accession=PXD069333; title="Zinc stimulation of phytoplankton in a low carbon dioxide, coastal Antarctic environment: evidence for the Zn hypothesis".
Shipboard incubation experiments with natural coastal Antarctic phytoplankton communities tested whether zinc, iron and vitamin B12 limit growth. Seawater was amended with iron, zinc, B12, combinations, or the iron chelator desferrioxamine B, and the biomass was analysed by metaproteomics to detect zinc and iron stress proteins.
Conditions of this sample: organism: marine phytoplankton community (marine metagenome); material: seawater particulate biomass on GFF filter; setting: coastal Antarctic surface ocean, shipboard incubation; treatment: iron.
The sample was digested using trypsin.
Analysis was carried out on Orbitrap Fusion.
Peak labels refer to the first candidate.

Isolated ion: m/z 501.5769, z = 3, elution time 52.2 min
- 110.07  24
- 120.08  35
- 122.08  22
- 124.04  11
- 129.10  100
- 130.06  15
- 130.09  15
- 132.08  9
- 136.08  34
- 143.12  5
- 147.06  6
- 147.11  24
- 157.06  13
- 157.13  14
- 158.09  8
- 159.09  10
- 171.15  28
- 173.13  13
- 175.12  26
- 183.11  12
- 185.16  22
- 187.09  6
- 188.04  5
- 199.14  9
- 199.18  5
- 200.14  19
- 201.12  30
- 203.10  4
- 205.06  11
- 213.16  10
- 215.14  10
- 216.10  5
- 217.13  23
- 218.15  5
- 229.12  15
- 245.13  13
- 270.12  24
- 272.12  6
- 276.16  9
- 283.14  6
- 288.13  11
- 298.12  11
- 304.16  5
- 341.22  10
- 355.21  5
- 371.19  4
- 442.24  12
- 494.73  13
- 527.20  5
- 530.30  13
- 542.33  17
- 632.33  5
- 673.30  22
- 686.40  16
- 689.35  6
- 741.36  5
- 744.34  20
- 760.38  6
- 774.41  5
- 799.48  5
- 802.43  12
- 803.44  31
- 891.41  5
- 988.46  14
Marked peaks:
147.11 → y1
218.15 → y2
355.21 → y3
442.24 → y4
673.30 → y6
744.34 → y7
891.41 → y8
988.46 → y9
494.73 → y9^2+
129.10 → y1-H2O
130.09 → y1-NH3
200.14 → y2-H2O
201.12 → y2-NH3
298.12 → b2-H2O
741.36 → b6-H2O
371.19 → b6-H2O^2+
288.13 → a2
110.07 → H immonium
120.08 → F immonium
159.09 → W immonium
Candidate: EWAKPFAGC[+71.0371]SHAK [fair]